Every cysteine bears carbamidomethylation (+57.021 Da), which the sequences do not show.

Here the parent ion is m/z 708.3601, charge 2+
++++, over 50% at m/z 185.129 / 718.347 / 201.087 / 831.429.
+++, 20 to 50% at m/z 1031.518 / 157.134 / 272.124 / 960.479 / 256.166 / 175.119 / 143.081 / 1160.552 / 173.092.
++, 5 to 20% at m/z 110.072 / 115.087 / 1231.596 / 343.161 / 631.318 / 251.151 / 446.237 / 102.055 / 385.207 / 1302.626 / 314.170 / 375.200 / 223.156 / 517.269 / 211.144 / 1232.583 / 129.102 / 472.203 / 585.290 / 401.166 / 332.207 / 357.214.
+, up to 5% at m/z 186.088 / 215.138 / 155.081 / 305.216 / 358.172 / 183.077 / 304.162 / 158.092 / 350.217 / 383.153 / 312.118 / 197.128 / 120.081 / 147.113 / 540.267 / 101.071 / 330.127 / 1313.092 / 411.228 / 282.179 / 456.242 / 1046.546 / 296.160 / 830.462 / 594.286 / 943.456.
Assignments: 175.119 y_1, 304.162 y_2, 375.200 y_3, 446.237 y_4, 517.269 y_5, 631.318 y_6, 718.347 y_7, 831.429 y_8, 960.479 y_9, 1031.518 y_10, 1160.552 y_11, 1231.596 y_12, 1302.626 y_13, 185.129 b_2, 256.166 b_3, 385.207 b_4, 456.242 b_5, 585.290 b_6, 158.092 y_1-NH3, 358.172 y_3-NH3, 943.456 y_9-NH3, 157.134 a_2, 357.214 a_4, 115.087 int. AA-CO, 143.081 int. AA, 173.092 int. AE-CO, 183.077 int. AE-H2O, 186.088 int. NA, 201.087 int. AE, 272.124 int. AAE, 296.160 int. AEL-H2O, 314.170 int. AEL, 343.161 int. AAEA, 401.166 int. AEAE, 102.055 immonium E
Sequence: IAAEAELSNAAAER
Estimated confidence: 0.99
Formula: C58H98N18O23 | Monoisotopic mass: 1414.7052 Da | Share of listed intensity explained: 84% | Cleavages seen: 13 of 13 | Source protein: DNA-binding protein HU family (hupB3, Q0K1U9) | Organism: Cupriavidus necator | Measured neutral mass: 1414.706 Da | Termini: one end was not made by the enzyme

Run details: The sample originates from Cupriavidus necator H16. Sample details: strain: Re2058/pCB113 (derived from H16); material: promoter pull-down eluate from crude protein extract; medium: mineral salts medium with canola oil and urea; treatment: promoter DNA pull-down. The proteins were cleaved with trypsin. These spectra were measured on Q Exactive HF. These are deconvoluted peaks, so an ion of higher charge, the precursor included, can appear at its 1+ m/z.